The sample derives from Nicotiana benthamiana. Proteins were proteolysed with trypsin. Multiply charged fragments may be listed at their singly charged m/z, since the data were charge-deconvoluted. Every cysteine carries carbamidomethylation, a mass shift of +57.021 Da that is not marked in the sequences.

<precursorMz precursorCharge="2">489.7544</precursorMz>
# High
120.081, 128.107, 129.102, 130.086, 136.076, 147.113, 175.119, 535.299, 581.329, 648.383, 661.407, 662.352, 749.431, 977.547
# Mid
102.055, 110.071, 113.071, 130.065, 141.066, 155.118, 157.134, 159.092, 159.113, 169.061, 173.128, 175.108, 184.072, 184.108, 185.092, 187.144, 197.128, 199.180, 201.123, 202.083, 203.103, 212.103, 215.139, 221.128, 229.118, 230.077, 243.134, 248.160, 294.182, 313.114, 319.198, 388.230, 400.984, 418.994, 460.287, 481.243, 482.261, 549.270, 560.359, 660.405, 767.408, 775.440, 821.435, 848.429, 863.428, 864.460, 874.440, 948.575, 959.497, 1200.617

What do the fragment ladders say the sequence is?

The uncharged mass of the precursor at m/z 489.7544 (2+) is 977.494 Da.

y series, C-terminal end first, starting from the mass of water plus a proton (19.018):
y1 175.119: +156.101 = R
y3 388.230: +213.111 = possibly G + R, or N + V
y4 535.299: +147.069 = F
y5 648.383: +113.084 = L/I
y6 749.431: +101.048 = T
y7 864.460: +115.029 = D
From the final y ion to the whole peptide (MH+): 114.04 = N

These steps get as far as NDTLF[213.111]R, leaving the gaps open. Leu and Ile weigh the same, so both are written L.

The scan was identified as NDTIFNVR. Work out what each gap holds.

213.111: NV, 213.111 by calculation
Peptide mass: 977.493 Da (calculated).

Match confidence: very strong, 99%
Peaks accounted for:
* 120.081 = imm. F
* 175.119 = y1
* 202.083 = a2
* 230.077 = b2
* 313.114 = b3-H2O
* 388.230 = y3
* 481.243 = precursor-NH3(2+)
* 535.299 = y4
* 648.383 = y5
* 749.431 = y6
* 864.460 = y7